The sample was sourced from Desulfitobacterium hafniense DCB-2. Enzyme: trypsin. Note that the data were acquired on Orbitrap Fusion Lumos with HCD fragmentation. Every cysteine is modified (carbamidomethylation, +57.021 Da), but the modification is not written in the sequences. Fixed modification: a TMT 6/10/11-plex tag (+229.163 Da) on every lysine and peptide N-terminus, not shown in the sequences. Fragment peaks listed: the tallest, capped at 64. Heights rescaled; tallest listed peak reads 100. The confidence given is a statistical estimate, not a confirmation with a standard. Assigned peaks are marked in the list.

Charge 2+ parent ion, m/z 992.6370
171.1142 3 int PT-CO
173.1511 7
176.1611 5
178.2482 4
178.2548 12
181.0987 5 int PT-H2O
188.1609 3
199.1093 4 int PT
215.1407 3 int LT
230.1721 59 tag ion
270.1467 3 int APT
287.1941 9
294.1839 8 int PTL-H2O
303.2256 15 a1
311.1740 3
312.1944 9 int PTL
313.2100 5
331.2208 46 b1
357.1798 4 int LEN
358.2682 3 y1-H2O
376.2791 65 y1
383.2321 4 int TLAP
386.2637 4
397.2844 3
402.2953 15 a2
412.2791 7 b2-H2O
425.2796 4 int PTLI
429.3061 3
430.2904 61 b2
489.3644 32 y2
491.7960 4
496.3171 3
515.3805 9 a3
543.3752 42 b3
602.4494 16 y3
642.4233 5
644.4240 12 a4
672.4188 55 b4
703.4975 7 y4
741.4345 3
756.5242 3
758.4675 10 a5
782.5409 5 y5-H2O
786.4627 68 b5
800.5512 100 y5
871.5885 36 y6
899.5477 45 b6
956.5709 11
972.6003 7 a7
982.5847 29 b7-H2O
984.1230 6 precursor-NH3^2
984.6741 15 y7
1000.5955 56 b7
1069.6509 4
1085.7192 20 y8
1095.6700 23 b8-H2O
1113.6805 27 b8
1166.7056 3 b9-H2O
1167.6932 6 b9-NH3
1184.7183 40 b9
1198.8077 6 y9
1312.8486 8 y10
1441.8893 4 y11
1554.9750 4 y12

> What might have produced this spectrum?
1. TVLENLTLAPTLIK, 0.99

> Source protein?
ABC transporter related (Dhaf_1042, B8FZM8), residues 93 to 106.

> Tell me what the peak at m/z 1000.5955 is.
The identity of the m/z 1000.5955 peak is b7: the first 7 residues (TVLENLT), charge 1+.

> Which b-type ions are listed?
b1, b2, b3, b4, b5, b6, b7, b8 and b9.